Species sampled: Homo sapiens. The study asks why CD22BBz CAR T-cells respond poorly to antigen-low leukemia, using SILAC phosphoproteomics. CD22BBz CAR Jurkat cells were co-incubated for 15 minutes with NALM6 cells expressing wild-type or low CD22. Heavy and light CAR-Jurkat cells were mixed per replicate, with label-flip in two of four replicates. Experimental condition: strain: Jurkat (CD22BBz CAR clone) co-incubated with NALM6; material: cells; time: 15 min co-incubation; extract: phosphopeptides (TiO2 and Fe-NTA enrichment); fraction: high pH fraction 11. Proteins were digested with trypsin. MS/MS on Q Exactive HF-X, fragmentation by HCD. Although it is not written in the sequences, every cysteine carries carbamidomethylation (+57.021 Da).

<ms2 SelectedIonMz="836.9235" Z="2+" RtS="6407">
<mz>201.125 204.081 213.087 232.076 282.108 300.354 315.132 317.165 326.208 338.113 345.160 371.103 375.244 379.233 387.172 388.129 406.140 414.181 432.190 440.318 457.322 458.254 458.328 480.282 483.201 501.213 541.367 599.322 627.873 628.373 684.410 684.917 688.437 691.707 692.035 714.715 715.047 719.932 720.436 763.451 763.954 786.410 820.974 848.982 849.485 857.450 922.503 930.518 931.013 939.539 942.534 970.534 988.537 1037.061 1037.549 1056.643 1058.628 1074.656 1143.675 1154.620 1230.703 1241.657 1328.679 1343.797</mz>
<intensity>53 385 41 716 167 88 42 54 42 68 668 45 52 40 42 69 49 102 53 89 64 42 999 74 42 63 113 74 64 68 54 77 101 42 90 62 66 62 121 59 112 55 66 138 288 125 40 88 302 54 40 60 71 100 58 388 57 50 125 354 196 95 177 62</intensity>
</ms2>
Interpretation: CALSSPSLAFT[Phospho]PPIK[Label:2H(4)]
Reliability: high
Could also be: n/a
Modifications: phosphorylation on T11 and a SILAC label on K15
Elemental formula: C72H114[2H]4N17O24PS
Calculated mass: 1671.8245 Da
Precursor mass error: +4.7 ppm
Matched intensity: 61%
Backbone bonds with an ion: 8 of 14
Organism: Homo sapiens
Labelled peaks:
internal LS 201.13
a(2) 204.08
b(2) 232.08
a(3) 317.17
b(3) 345.16
b(4)-H2O 414.18
b(4) 432.19
y(4)-H2O 440.32
y(4) 458.33
b(5)-H2O 501.21
y(5)-H3PO4 541.37
y(6)-H3PO4 688.44
y(6) 786.41
y(7) 857.45
y(8) 970.53
y(10)-H3PO4 1056.64
y(11)-H3PO4 1143.68
y(10) 1154.62
y(12)-H3PO4 1230.70
y(11) 1241.66
y(12) 1328.68
y(13)-H3PO4 1343.80